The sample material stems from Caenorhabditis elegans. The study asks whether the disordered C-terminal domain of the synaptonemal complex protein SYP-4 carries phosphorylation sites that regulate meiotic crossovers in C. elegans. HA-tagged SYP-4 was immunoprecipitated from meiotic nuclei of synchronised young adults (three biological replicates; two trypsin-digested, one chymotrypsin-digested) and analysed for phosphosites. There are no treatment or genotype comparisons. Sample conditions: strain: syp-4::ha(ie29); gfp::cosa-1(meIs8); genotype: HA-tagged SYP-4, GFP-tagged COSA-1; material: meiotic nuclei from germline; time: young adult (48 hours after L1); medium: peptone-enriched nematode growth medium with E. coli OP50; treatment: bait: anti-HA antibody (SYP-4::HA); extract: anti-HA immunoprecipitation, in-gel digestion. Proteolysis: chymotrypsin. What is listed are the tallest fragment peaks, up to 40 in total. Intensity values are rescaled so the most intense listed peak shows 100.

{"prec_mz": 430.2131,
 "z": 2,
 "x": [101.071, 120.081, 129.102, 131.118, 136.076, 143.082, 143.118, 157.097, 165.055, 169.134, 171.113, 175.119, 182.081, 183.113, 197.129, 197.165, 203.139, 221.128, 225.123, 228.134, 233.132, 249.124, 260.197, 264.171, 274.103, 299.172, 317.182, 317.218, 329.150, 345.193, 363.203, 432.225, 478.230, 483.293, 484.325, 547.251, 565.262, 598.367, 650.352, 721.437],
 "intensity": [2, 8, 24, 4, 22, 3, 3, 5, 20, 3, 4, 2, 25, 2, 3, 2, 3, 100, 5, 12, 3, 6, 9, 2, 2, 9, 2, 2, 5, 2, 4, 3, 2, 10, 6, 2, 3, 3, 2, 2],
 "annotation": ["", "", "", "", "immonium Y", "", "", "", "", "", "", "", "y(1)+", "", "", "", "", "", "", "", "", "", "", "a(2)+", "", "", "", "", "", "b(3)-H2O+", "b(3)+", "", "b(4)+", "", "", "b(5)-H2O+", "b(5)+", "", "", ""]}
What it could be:
1. KYADSLY (fairly confident, 85%)
Modified residues: none | Chemical formula: C40H58N8O13 | Error: -0.8 ppm | Explained intensity: 19% | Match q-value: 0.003 | Protein: Nucleolar GTP-binding protein 1 (nog-1, O44411) | Location: 119-125 | Observed mass: 858.412 Da | Peptide ends: one end was not made by the enzyme